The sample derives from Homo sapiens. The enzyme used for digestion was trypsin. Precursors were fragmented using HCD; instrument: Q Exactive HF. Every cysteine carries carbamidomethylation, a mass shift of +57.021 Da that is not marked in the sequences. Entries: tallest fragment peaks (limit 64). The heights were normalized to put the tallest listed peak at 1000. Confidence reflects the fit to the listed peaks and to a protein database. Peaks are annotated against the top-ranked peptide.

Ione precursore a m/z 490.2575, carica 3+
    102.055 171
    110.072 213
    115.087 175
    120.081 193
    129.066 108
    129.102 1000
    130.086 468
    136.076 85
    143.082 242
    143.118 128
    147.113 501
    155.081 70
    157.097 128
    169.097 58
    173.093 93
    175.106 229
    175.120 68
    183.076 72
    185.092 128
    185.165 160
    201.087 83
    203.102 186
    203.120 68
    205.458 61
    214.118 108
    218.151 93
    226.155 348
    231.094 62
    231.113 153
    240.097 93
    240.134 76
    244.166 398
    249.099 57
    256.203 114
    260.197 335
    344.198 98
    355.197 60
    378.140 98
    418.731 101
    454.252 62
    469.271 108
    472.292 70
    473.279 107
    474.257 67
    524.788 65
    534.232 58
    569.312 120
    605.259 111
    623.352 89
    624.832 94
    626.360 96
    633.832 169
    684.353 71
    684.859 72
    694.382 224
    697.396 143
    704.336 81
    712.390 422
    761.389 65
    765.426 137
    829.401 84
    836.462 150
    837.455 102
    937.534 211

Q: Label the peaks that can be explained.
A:
147.113: y1 +K
244.166: y2 +P
712.390: y6
937.534: y8 +PK
469.271: y8^2+
569.312: y10^2+ +AE
633.832: y11^2+ +E
684.353: y12^2+ +T
203.102: b2 +TT
129.102: y1-H2O
130.086: y1-NH3
226.155: y2-H2O
355.197: y3-H2O
694.382: y6-H2O
524.788: y9-H2O^2+
624.832: y11-H2O^2+
185.092: b2-H2O
175.106: a2
102.055: imm E
684.859: y12^2+ isotope

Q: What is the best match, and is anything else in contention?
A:
- TTEAEPKPLEEPK (firm, 99%)